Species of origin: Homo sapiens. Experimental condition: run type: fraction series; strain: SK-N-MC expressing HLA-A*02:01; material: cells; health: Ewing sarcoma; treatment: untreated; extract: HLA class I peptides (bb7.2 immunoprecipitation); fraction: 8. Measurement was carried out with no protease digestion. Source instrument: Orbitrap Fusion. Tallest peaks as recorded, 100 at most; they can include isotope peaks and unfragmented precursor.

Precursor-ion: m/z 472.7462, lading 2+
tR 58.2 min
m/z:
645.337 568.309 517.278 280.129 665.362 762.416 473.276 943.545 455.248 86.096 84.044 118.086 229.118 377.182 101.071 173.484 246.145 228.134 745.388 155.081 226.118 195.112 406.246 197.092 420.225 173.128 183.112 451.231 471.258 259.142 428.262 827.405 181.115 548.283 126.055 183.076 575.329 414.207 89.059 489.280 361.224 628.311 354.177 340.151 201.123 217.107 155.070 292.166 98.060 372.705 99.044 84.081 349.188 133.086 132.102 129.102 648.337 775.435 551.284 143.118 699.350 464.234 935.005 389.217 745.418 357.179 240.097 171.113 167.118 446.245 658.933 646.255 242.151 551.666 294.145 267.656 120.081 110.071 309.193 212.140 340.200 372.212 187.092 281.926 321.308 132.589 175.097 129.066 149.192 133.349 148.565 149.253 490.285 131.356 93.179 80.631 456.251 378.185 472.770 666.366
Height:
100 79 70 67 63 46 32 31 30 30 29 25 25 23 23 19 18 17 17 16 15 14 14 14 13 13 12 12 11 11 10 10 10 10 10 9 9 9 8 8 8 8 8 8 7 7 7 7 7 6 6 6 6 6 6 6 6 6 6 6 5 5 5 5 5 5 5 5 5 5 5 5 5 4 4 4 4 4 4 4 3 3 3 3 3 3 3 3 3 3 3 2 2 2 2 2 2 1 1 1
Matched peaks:
a1	84.044
imm(Q)	101.071
y1	118.086
a2	155.081
b2	183.076
y2-H2O	228.134
y2-NH3	229.118
y2	246.145
b3	280.129
PPP internal	292.166
a4	349.188
PQQ internal	354.177
y3-NH3	357.179
b4	377.182
b4+i	378.185
PPPP internal	389.217
PPPQ internal	420.225
PPQQ internal	451.231
parent-NH3^2	464.234
PPPPQ internal	517.278
PPPQQ internal	548.283
y5-NH3	551.284
y5	568.309
PPPPQQ internal	645.337
y6-NH3	648.337
y6	665.362
y6+i	666.366
b7	699.350
y7-NH3	745.388
y7	762.416
b8	827.405
Hits: {"(pyro)-QAPPPPQQV": "99%"}
Modified residues: cyclisation to pyroglutamate on the N-terminus
Elemental formula: C43H65N11O13
Theoretical neutral mass: 943.4763 Da
Mass error: +1.6 ppm
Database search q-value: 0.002
Species: Homo sapiens